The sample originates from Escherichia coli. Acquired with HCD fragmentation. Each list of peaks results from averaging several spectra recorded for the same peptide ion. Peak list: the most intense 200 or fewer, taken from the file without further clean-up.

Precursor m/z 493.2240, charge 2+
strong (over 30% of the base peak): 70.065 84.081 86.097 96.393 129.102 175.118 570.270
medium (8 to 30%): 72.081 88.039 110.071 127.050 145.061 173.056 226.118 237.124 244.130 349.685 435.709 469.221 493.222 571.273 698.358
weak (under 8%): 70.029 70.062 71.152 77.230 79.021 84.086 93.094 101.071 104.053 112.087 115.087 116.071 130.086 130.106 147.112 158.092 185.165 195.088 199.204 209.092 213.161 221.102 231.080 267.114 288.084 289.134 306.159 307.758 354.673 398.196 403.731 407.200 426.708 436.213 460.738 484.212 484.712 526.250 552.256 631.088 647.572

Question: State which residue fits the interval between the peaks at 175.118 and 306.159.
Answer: The gap is 131.041, which matches methionine (M), residue mass 131.040.

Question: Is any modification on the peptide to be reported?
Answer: No, none.

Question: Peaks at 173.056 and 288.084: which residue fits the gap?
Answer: A residue mass of 115.027, that of aspartate (D), matches the observed gap of 115.028.

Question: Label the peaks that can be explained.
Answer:
84.081 imm K-NH3
88.039 a1
104.053 imm M
112.087 imm R-NH3
145.061 a2
158.092 y1-NH3
173.056 b2
175.118 y1
288.084 b3
289.134 y2-NH3
306.159 y2
349.685 y5²⁺
398.196 y6-H2O²⁺
407.200 y6²⁺
426.708 y7-H2O²⁺
435.709 y7²⁺
436.213 y7²⁺ M+1
469.221 y3
484.212 prec-H2O²⁺
484.712 prec-NH3²⁺
493.222 prec²⁺
552.256 y4-H2O
570.270 y4
571.273 y4 M+1
698.358 y5

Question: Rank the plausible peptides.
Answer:
  DGDKTYMR [0.99]

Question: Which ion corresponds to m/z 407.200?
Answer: What appears at m/z 407.200 is y6²⁺, namely the last 6 residues (DKTYMR), charge 2+.

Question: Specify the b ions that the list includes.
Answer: b2 and b3.

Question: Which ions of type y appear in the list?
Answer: y1, y2, y3, y4, y5, y6 and y7.